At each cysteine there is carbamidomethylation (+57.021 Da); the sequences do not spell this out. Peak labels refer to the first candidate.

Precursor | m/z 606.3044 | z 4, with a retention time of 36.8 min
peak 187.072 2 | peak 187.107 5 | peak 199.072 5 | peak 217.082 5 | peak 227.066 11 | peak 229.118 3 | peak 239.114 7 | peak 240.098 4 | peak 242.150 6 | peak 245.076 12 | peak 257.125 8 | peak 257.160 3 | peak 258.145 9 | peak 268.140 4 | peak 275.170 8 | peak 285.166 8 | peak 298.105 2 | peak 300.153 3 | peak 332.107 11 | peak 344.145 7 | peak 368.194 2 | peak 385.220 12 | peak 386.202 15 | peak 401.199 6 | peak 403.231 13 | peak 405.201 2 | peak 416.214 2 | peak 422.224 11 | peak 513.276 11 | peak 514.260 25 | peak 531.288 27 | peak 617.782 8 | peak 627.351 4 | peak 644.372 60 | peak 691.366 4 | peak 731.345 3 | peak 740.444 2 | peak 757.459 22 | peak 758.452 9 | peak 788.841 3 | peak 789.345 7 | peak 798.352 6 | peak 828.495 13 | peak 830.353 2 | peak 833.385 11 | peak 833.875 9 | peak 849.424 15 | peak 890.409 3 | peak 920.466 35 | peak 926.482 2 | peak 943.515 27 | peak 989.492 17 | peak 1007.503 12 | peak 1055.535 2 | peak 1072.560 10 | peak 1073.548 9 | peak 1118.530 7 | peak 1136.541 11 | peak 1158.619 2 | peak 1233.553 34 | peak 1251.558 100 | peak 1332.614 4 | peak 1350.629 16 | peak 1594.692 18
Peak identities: 275.170 -> y(2) +QK | 403.231 -> y(3) +Q | 531.288 -> y(4) +Q | 644.372 -> y(5) +L | 757.459 -> y(6) +L | 828.495 -> y(7) +A | 943.515 -> y(8) +D | 1072.560 -> y(9) +E | 285.166 -> b(2) +QR | 422.224 -> b(3) +H | 691.366 -> b(6) +PTA | 849.424 -> b(8) +SA | 920.466 -> b(9) +A | 1007.503 -> b(10) +S | 1136.541 -> b(11) +E | 1251.558 -> b(12) +D | 1350.629 -> b(13) +V | 1594.692 -> b(15) +ED | 833.385 -> b(16)++ +A | 257.160 -> y(2)-H2O | 258.145 -> y(2)-NH3 | 385.220 -> y(3)-H2O | 386.202 -> y(3)-NH3 | 513.276 -> y(4)-H2O | 514.260 -> y(4)-NH3 | 627.351 -> y(5)-NH3 | 740.444 -> y(6)-NH3 | 926.482 -> y(8)-NH3 | 1055.535 -> y(9)-NH3 | 268.140 -> b(2)-NH3 | 405.201 -> b(3)-NH3 | 416.214 -> b(8)-H2O++ | 989.492 -> b(10)-H2O | 1118.530 -> b(11)-H2O | 1233.553 -> b(12)-H2O | 617.782 -> b(12)-NH3++ | 1332.614 -> b(13)-H2O | 731.345 -> b(14)-H2O++ | 788.841 -> b(15)-H2O++ | 789.345 -> b(15)-NH3++ | 187.072 -> int DA | 199.072 -> int SE-H2O | 217.082 -> int SE | 227.066 -> int ED-H2O | 229.118 -> int VE | 242.150 -> int LQ | 245.076 -> int ED | 257.125 -> int QQ | 300.153 -> int DAL | 332.107 -> int SED | 344.145 -> int EDV
Top hit: QRHPTASAASEDVEDALLQQQK, good, 95%; or RQHPTASAASEDVEDALLQQQK, speculative, 5%
The order of two neighbouring residues is in doubt.
Mods: none
Molecular formula: C100H164N32O38
Intensity explained: 91%
Bonds covered: 16 of 21
Protein: Phosphatidylethanolamine N-methyltransferase (SMACR_03788, A0A8S9A0Q1)
Location: 19-40
Stretches of unproven order: Q1-R2, P4-A6, S7-A8, Q21-K22

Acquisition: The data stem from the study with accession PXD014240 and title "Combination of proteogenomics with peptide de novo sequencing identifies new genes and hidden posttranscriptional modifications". The biological source of the sample is Sordaria macrospora. The sample: strain: R19027 (wild type); genotype: wild type; genome: PRJNA391581; material: mycelium; time: 7 days; medium: BMM liquid medium; method: trypsin digestion, pH 8. Digestion protease: trypsin.